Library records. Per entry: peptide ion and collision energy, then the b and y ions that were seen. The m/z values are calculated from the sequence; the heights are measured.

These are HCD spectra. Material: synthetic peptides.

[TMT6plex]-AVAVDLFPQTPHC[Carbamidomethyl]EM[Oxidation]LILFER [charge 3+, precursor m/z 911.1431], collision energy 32
x 175.119 | relInt 0.150 | ann y1
x 226.119 | relInt 0.250 | ann y3(2+)
x 301.207 | relInt 0.110 | ann b1
x 304.162 | relInt 0.040 | ann y2
x 400.276 | relInt 0.140 | ann b2
x 451.230 | relInt 0.100 | ann y3
x 471.313 | relInt 0.170 | ann b3
x 564.314 | relInt 0.120 | ann y4
x 570.381 | relInt 0.140 | ann b4
x 677.398 | relInt 0.060 | ann y5
x 682.328 | relInt 0.170 | ann y10(2+)
x 685.408 | relInt 0.810 | ann b5
x 730.855 | relInt 0.370 | ann y11(2+)
x 753.419 | relInt 0.060 | ann b12(2+)
x 781.379 | relInt 0.060 | ann y12(2+)
x 790.482 | relInt 0.040 | ann y6
x 798.492 | relInt 0.820 | ann b6
x 833.435 | relInt 0.040 | ann b13(2+)
x 893.934 | relInt 0.250 | ann y14(2+)
x 897.956 | relInt 0.030 | ann b14(2+)
x 937.518 | relInt 0.030 | ann y7
x 945.561 | relInt 1.000 | ann b7
x 971.474 | relInt 0.030 | ann b15(2+)
x 1028.016 | relInt 0.020 | ann b16(2+)
x 1066.560 | relInt 0.040 | ann y8
x 1170.672 | relInt 0.050 | ann b9
x 1226.591 | relInt 0.080 | ann y9
x 1271.720 | relInt 0.050 | ann b10
x 1363.650 | relInt 0.020 | ann y10
x 1460.703 | relInt 0.120 | ann y11
x 1561.750 | relInt 0.020 | ann y12

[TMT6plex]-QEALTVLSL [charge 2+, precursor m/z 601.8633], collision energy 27
x 132.102 | relInt 0.074 | ann y1
x 219.134 | relInt 0.667 | ann y2
x 332.218 | relInt 0.136 | ann y3
x 431.286 | relInt 0.012 | ann y4
x 487.271 | relInt 0.012 | ann b2
x 558.308 | relInt 0.062 | ann b3
x 671.393 | relInt 0.198 | ann b4
x 772.440 | relInt 0.519 | ann b5
x 871.509 | relInt 1.000 | ann b6
x 984.593 | relInt 0.457 | ann b7
x 1071.625 | relInt 0.025 | ann b8

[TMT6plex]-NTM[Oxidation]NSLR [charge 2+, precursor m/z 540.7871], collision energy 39
x 175.119 | relInt 1.000 | ann y1
x 288.203 | relInt 0.111 | ann y2
x 344.213 | relInt 0.263 | ann b1
x 375.235 | relInt 0.081 | ann y3
x 445.261 | relInt 0.202 | ann b2
x 489.278 | relInt 0.101 | ann y4
x 592.296 | relInt 0.091 | ann b3
x 706.339 | relInt 0.061 | ann b4
x 737.361 | relInt 0.030 | ann y6
x 793.371 | relInt 0.121 | ann b5
x 906.455 | relInt 0.030 | ann b6

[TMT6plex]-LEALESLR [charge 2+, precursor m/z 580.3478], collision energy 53
x 175.119 | relInt 0.990 | ann y1
x 288.203 | relInt 0.100 | ann y2
x 343.254 | relInt 0.360 | ann b1
x 375.235 | relInt 0.250 | ann y3
x 472.297 | relInt 1.000 | ann b2
x 504.278 | relInt 0.040 | ann y4
x 543.334 | relInt 0.820 | ann b3
x 617.362 | relInt 0.030 | ann y5
x 656.418 | relInt 0.260 | ann b4
x 688.399 | relInt 0.070 | ann y6
x 785.461 | relInt 0.080 | ann b5
x 817.441 | relInt 0.020 | ann y7
x 872.493 | relInt 0.010 | ann b6

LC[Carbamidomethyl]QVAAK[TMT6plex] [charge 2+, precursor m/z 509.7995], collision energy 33
x 274.122 | relInt 0.350 | ann b2
x 376.276 | relInt 0.420 | ann y1
x 402.181 | relInt 0.270 | ann b3
x 447.313 | relInt 0.490 | ann y2
x 453.257 | relInt 0.050 | ann y6(2+)
x 501.249 | relInt 0.060 | ann b4
x 518.350 | relInt 1.000 | ann y3
x 617.418 | relInt 0.460 | ann y4
x 745.477 | relInt 0.320 | ann y5

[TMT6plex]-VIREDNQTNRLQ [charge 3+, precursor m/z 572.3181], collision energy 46
x 147.076 | relInt 0.420 | ann y1
x 260.160 | relInt 0.140 | ann y2
x 299.716 | relInt 0.240 | ann b3(2+)
x 329.239 | relInt 1.000 | ann b1
x 364.237 | relInt 0.080 | ann b4(2+)
x 416.262 | relInt 0.110 | ann y3
x 421.750 | relInt 0.790 | ann b5(2+)
x 442.323 | relInt 0.550 | ann b2
x 478.772 | relInt 0.310 | ann b6(2+)
x 530.305 | relInt 0.270 | ann y4
x 542.801 | relInt 0.250 | ann b7(2+)
x 593.325 | relInt 0.110 | ann b8(2+)
x 631.352 | relInt 0.380 | ann y5
x 650.346 | relInt 0.330 | ann b9(2+)
x 693.858 | relInt 0.040 | ann y11(2+)
x 759.411 | relInt 0.130 | ann y6
x 842.493 | relInt 0.110 | ann b5
x 873.454 | relInt 0.330 | ann y7
x 956.536 | relInt 0.050 | ann b6
x 988.481 | relInt 0.110 | ann y8
x 1117.523 | relInt 0.110 | ann y9
x 1299.685 | relInt 0.040 | ann b9

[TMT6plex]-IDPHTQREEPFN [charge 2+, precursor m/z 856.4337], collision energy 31
x 343.254 | relInt 0.090 | ann b1
x 377.182 | relInt 0.050 | ann y3
x 458.281 | relInt 1.000 | ann b2
x 539.304 | relInt 0.020 | ann b7(2+)
x 603.825 | relInt 0.030 | ann b8(2+)
x 627.797 | relInt 0.030 | ann y10(2+)
x 668.346 | relInt 0.170 | ann b9(2+)
x 685.310 | relInt 0.010 | ann y11(2+)
x 692.393 | relInt 0.030 | ann b4
x 716.873 | relInt 0.010 | ann b10(2+)
x 790.407 | relInt 0.070 | ann b11(2+)
x 791.368 | relInt 0.010 | ann y6
x 1020.474 | relInt 0.020 | ann y8
x 1254.586 | relInt 0.310 | ann y10
x 1335.685 | relInt 0.010 | ann b9
x 1369.613 | relInt 0.030 | ann y11

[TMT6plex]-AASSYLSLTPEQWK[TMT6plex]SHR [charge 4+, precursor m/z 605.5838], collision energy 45
x 175.119 | relInt 0.560 | ann y1
x 200.109 | relInt 0.010 | ann y3(2+)
x 301.207 | relInt 0.340 | ann b1
x 312.178 | relInt 0.040 | ann y2
x 372.244 | relInt 0.250 | ann b2
x 378.738 | relInt 0.030 | ann y4(2+)
x 399.210 | relInt 0.070 | ann y3
x 459.276 | relInt 0.390 | ann b3
x 471.777 | relInt 0.040 | ann y5(2+)
x 535.806 | relInt 0.120 | ann y6(2+)
x 546.308 | relInt 1.000 | ann b4
x 600.328 | relInt 0.100 | ann y7(2+)
x 648.854 | relInt 0.340 | ann y8(2+)
x 699.378 | relInt 0.070 | ann y9(2+)
x 709.372 | relInt 0.530 | ann b5
x 756.468 | relInt 0.030 | ann y4
x 799.436 | relInt 0.040 | ann y11(2+)
x 822.456 | relInt 0.080 | ann b6
x 909.488 | relInt 0.070 | ann b7
x 942.547 | relInt 0.030 | ann y5
x 1070.606 | relInt 0.030 | ann y6
x 1296.701 | relInt 0.030 | ann y8

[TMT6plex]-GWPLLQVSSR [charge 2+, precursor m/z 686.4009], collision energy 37
x 175.119 | relInt 0.190 | ann y1
x 262.151 | relInt 0.030 | ann y2
x 287.192 | relInt 0.370 | ann b1
x 349.183 | relInt 0.050 | ann y3
x 448.251 | relInt 0.060 | ann y4
x 450.269 | relInt 0.020 | ann y8(2+)
x 473.271 | relInt 0.510 | ann b2
x 543.309 | relInt 0.010 | ann y9(2+)
x 570.324 | relInt 0.030 | ann b3
x 576.310 | relInt 0.080 | ann y5
x 683.408 | relInt 0.490 | ann b4
x 689.394 | relInt 0.090 | ann y6
x 796.492 | relInt 0.370 | ann b5
x 802.478 | relInt 0.070 | ann y7
x 899.531 | relInt 1.000 | ann y8
x 924.550 | relInt 0.290 | ann b6
x 1023.619 | relInt 0.090 | ann b7
x 1085.610 | relInt 0.140 | ann y9
x 1110.651 | relInt 0.060 | ann b8
x 1197.683 | relInt 0.100 | ann b9